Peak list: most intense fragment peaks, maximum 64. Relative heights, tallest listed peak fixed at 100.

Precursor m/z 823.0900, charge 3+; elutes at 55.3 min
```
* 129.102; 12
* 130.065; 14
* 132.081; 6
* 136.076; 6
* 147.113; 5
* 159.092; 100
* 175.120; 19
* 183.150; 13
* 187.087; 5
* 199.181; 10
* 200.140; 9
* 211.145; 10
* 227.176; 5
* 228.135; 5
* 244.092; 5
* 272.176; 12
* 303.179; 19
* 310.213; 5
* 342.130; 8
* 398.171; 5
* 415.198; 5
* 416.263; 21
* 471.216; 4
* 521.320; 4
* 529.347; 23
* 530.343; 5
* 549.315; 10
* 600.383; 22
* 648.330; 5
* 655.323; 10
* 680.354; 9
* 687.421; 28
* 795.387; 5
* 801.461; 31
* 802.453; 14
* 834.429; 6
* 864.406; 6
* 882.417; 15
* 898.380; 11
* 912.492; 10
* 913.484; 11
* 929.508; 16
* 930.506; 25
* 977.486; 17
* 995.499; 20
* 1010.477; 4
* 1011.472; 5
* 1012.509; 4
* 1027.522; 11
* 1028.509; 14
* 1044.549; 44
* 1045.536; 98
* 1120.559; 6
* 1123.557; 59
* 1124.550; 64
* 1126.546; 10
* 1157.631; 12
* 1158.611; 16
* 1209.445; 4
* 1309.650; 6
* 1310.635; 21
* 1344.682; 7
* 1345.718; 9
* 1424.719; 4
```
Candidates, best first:
* ILNAHMDSLQWIDQ[+0.9840]NSALLQR, 0.45
* ILNAHMDSLQWIDQN[+0.9840]SALLQR, 0.30
* ILNAHMDSLQWIDQNSALLQR isolated at M+1, 0.25
Measured neutral mass: 2466.248 Da
Annotated peaks, assuming the first:
y1 +R 175.120
y2 +Q 303.179
y3 +L 416.263
y4 +L 529.347
y5 +A 600.383
y6 +S 687.421
y7 +N 801.461
y8 +Q[+0.9840] 930.506
y9 +D 1045.536
y10 +I 1158.611
y11 +W 1344.682
y17^2 1028.509
b2 +IL 227.176
b5 +NAH 549.315
b6 +M 680.354
b7 +D 795.387
b8 +S 882.417
b9 +L 995.499
b10 +Q 1123.557
b11 +W 1309.650
b11^2 655.323
y8-H2O 912.492
y8-NH3 913.484
y9-H2O 1027.522
b8-H2O 864.406
b9-H2O 977.486
a2 199.181
a5 521.320
internal LN-CO 200.140
internal LN 228.135
internal Q[+0.9840]N 244.092
internal WID 415.198
imm W 159.092

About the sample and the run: Organism(s): Homo sapiens. The enzyme used for digestion was trypsin. The experiment used HCD for fragmentation.